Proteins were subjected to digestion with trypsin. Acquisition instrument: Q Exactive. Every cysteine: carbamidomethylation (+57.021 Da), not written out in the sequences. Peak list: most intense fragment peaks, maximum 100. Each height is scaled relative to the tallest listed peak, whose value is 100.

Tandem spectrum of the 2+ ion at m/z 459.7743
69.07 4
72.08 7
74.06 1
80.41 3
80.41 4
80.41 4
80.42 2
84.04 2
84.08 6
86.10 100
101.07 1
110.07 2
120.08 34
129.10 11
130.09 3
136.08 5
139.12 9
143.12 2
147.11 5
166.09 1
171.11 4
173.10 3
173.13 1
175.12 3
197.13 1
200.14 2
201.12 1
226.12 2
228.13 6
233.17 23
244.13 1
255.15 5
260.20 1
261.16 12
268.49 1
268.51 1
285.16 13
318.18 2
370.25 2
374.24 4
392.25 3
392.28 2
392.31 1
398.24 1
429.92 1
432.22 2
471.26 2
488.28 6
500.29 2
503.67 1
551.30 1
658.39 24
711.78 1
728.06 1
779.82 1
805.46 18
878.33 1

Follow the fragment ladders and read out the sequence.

The precursor appears at m/z 459.7743 with charge 2+; its neutral mass is 917.534 Da.

y series, read from the C-terminus, starting from water plus a proton (19.018):
y1 147.11: +128.09 = K
y3 374.24: +227.13 = tentatively A + R, or L/I + N, or Q + V, order unknown
y4 488.28: +114.04 = N
y 805.46: +317.18 = a gap, left open
Taking the last y ion from MH+ leaves 113.08 = L/I

The b ions, taken from the N-terminus, build up from a proton (1.007):
b2 261.16: +260.15 = tentatively F + L/I, order unknown
b3 318.18: +57.02 = G
b 658.39: +340.21 = a gap, left open
MH+ minus water minus the last b ion: 242.14 = tentatively E + L/I, or K + N, order unknown

b 261.16 plus y 805.46 differs from the neutral mass plus two protons by 147.07 = F
b 318.18 plus y 488.28 differs from the neutral mass plus two protons by 113.09 = L/I
b 658.39 plus y 374.24 differs from the neutral mass plus two protons by 113.08 = L/I
b 658.39 plus y 147.11 differs from the neutral mass plus two protons by 114.05 = N

IFGINLNK matches; calculated mass 917.533 Da. These steps cannot tell L from I.

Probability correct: 0.99
Fragment ions:
* 86.10 = Imm-L/I
* 120.08 = Imm-F
* 658.39 = b6+
* 233.17 = a2+
* 805.46 = y7+
* 285.16 = internal GIN
* 261.16 = b2+
* 129.10 = y1-H2O+
* 84.08 = Imm-K-NH3
* 488.28 = y4+
* 228.13 = internal IN
* 147.11 = y1+
* 374.24 = y3+
* 171.11 = internal GI
* 130.09 = y1-NH3+
* 432.22 = internal FGIN
* 318.18 = b3+
* 143.12 = internal GI-CO
* 200.14 = internal IN-CO
* 471.26 = y4-NH3+
* 244.13 = y2-NH3+
* 398.24 = internal GINL